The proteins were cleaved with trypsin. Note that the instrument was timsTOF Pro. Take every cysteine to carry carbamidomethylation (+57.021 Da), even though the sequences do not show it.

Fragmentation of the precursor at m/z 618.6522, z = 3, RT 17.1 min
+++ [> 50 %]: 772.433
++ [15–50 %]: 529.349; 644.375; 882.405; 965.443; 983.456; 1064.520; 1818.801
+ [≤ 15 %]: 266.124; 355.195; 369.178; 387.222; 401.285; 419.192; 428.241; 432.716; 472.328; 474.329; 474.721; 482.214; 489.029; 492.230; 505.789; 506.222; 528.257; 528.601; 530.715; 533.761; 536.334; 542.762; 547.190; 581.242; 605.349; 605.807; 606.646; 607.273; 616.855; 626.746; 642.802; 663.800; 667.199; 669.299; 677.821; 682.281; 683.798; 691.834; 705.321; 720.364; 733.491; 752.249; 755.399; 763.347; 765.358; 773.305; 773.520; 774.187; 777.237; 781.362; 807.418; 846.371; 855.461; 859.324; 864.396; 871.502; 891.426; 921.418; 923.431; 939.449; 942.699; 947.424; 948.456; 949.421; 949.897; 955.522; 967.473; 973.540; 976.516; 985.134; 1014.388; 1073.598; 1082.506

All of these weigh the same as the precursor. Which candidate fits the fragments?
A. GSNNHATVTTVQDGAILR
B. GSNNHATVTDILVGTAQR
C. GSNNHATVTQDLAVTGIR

Candidate A.

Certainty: very strong
Fragment ions:
y3 401.285
y4 472.328
b10++ 492.230
y5 529.349
b6 581.242
y6 644.375
b7 682.281
y7-NH3 755.399
b8-H2O 763.347
y7 772.433
b8 781.362
y16++ 855.461
b9-H2O 864.396
y8 871.502
b9 882.405
y9-NH3 955.522
b10-H2O 965.443
b10 983.456
b11-H2O 1064.520
y10 1073.598
b11 1082.506